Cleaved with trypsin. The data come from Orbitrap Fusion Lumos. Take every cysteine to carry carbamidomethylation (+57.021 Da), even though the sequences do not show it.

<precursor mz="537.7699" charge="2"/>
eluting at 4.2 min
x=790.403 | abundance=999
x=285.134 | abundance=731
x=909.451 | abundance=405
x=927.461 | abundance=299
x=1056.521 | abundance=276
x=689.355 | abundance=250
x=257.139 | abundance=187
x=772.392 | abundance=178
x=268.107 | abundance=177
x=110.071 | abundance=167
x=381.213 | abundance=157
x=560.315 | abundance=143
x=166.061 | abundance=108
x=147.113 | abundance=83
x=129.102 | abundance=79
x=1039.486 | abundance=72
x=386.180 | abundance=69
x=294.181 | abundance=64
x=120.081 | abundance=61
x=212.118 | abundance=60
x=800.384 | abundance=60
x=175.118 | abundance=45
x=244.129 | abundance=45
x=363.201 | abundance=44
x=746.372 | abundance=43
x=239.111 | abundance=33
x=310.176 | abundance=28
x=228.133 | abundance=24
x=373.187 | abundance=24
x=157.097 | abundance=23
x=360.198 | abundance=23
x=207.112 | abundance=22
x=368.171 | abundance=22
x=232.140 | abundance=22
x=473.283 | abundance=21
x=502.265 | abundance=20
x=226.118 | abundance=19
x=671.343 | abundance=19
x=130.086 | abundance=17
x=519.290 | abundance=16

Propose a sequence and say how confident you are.
FHTESLQGR
Match probability: 99%

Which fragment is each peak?
175.118 [y1], 232.140 [y2], 360.198 [y3], 473.283 [y4], 560.315 [y5], 689.355 [y6], 790.403 [y7], 927.461 [y8], 285.134 [b2], 386.180 [b3], 671.343 [y6-H2O], 772.392 [y7-H2O], 909.451 [y8-H2O], 368.171 [b3-H2O], 257.139 [a2], 239.111 [HT internal], 110.071 [imm. H], 120.081 [imm. F]

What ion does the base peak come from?
m/z 790.403: y7, the last 7 residues (TESLQGR), charge 1+.

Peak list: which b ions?
b2 and b3.